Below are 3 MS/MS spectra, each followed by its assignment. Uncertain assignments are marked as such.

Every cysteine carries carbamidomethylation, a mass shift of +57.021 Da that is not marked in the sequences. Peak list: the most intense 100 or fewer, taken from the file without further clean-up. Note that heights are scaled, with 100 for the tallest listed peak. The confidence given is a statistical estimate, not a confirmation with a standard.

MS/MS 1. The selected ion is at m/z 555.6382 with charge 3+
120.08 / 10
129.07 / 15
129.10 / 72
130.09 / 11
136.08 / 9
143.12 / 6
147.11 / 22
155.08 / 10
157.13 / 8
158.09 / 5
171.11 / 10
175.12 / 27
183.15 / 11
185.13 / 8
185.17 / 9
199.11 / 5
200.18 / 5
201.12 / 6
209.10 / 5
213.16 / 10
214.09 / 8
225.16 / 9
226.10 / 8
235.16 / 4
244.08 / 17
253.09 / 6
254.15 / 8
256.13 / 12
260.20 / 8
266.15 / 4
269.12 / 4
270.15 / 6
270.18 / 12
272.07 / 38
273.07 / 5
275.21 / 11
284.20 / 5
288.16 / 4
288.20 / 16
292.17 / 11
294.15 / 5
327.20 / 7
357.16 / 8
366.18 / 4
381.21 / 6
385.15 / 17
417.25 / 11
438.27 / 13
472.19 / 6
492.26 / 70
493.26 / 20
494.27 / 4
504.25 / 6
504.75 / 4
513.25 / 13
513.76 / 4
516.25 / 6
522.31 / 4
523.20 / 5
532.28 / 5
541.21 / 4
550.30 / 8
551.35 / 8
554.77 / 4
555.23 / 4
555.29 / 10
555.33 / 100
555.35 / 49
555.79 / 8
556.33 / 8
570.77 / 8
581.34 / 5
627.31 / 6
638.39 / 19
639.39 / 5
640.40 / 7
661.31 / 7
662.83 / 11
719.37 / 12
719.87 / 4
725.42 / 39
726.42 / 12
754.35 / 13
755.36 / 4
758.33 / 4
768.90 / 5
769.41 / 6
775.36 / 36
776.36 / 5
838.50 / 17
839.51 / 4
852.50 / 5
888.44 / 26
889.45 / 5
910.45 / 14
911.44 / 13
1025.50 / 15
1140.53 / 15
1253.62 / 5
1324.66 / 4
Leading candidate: KVLAIDHLNEDQ[Deamidated]LR (prob. 99%)
Error: +2.1 ppm
Assignments:
y1 +R 175.12
y2 +L 288.20
y3 +Q[Deamidated] 417.25
y4 +D 532.28
y5 +E 661.31
y6 +N 775.36
y7 +L 888.44
y8 +H 1025.50
y8++ 513.25
y9 +D 1140.53
y9++ 570.77
y10 +I 1253.62
y10++ 627.31
y11 +A 1324.66
y11++ 662.83
y12++ +L 719.37
y13++ +V 768.90
b6 640.40
y1-NH3 158.09
y6-NH3 758.33
y8-H2O++ 504.25
a2 200.18
int VLA 284.20
int IDH 366.18
y8-H2O++ isotope 504.75
y8++ isotope 513.76
y12++ isotope 719.87
y13++ isotope 769.41
y6 isotope 776.36
y7 isotope 889.45

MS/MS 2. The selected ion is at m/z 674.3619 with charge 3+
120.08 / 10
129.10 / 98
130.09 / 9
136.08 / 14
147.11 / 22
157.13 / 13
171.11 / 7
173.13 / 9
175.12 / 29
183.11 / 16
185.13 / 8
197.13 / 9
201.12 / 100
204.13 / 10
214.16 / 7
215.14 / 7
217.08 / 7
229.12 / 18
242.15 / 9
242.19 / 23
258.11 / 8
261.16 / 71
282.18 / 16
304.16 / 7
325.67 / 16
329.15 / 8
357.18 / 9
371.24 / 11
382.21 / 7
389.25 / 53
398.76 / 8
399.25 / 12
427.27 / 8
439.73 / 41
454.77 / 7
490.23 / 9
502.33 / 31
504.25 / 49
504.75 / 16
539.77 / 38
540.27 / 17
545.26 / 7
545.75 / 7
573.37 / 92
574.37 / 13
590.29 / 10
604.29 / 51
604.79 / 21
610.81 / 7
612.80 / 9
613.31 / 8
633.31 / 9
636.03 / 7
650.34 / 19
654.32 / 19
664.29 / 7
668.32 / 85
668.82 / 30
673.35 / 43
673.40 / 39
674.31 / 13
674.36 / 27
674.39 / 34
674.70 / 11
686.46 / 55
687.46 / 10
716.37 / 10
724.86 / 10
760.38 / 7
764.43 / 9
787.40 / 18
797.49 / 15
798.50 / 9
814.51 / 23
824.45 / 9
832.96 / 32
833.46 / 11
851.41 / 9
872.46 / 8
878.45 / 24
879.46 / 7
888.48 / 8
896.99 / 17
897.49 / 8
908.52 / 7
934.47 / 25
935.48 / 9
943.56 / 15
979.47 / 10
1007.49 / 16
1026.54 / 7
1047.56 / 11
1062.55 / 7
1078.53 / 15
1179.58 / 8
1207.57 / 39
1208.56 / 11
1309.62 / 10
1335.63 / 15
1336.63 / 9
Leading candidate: DLQHRLDEAEQIALKGGK (prob. 65%); else DLQHRLDEAEQLALKGGK (prob. 35%)
Leucine and isoleucine cannot be told apart here.
Assignments (first sequence):
y1 +K 147.11
y2 +G 204.13
y3 +G 261.16
y4 +K 389.25
y5 +L 502.33
y6 +A 573.37
y7 +I 686.46
y8 +Q 814.51
y9 +E 943.56
y14++ 764.43
y15++ +H 832.96
y16++ +Q 896.99
y17+++ +L 636.03
b2 +DL 229.12
b3 +Q 357.18
b5 +HR 650.34
b5++ 325.67
b6++ +L 382.21
b7 +D 878.45
b7++ 439.73
b8 +E 1007.49
b8++ 504.25
b9 +A 1078.53
b9++ 539.77
b10 +E 1207.57
b10++ 604.29
b11 +Q 1335.63
b11++ 668.32
b12++ +I 724.86
b13++ +A 760.38
y1-H2O 129.10
y1-NH3 130.09
y4-H2O 371.24
y8-NH3 797.49
y8-NH3++ 399.25
y15-NH3++ 824.45
y16-NH3++ 888.48
b5-NH3 633.31
b15-NH3++ 872.46
a2 201.12
a10 1179.58
precursor+++ 674.36
int IA-CO 157.13
int IA 185.13
int LQ-CO 214.16
int LQ 242.15
int LK 242.19
int EQ 258.11
int AEQ 329.15
b8++ isotope 504.75
b9++ isotope 540.27
y6 isotope 574.37
b10++ isotope 604.79
b11++ isotope 668.82
y7 isotope 687.46
y15++ isotope 833.46
y16++ isotope 897.49
b11 isotope 1336.63

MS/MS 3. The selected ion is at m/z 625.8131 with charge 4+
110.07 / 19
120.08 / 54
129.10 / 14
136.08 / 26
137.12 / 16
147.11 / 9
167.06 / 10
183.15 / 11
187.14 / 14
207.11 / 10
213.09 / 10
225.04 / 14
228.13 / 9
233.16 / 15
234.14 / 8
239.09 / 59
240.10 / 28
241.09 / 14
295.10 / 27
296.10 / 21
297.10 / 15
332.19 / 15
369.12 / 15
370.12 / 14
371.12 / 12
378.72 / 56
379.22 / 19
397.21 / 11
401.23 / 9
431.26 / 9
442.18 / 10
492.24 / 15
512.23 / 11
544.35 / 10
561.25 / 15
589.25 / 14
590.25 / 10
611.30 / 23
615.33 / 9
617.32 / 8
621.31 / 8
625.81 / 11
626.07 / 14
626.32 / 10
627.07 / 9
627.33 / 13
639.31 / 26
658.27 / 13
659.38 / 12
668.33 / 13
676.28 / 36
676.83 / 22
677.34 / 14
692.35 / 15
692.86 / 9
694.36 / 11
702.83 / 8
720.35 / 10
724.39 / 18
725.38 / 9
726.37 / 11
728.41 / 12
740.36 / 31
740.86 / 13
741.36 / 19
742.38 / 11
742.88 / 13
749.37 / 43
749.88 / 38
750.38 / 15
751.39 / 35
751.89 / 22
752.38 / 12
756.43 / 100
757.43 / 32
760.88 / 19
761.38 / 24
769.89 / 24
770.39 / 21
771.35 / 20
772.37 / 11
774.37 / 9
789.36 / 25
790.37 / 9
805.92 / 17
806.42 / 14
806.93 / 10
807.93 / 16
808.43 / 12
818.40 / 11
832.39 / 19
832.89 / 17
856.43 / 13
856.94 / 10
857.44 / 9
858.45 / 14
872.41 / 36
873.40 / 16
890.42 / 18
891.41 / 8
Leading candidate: [Carbamyl]-FNHFSLTLNTNHGHILVDYSK (prob. 99%)
Error: -2.5 ppm
Assignments:
y1 +K 147.11
y2 +S 234.14
y3 +Y 397.21
y4 +D 512.23
y5 +V 611.30
y6 +L 724.39
y12++ 692.35
y13++ +N 749.37
y14++ +L 805.92
y15++ +T 856.43
b3 +[Carbamyl]-FNH 442.18
b4 +F 589.25
b5 +S 676.28
b6 +L 789.36
b7 +T 890.42
b14++ 832.39
y1-H2O 129.10
y13-H2O++ 740.36
b5-H2O 658.27
b6-H2O 771.35
b7-H2O 872.41
a4 561.25
precursor-H2O++++ 621.31
precursor++++ 625.81
immonium H 110.07
immonium F 120.08
immonium Y 136.08
b4 isotope 590.25
precursor++++ isotope 626.07
y12++ isotope 692.86
y13-H2O++ isotope 740.86
y13-H2O++ 2nd isotope 741.36
y13++ isotope 749.88
y13++ 2nd isotope 750.38
b6 isotope 790.37
y14++ isotope 806.42
b14++ isotope 832.89
y15++ isotope 856.94
y15++ 2nd isotope 857.44
b7-H2O isotope 873.40
b7 isotope 891.41

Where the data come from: Organism(s): Homo sapiens. The protease used was trypsin. MS/MS fragmentation: HCD.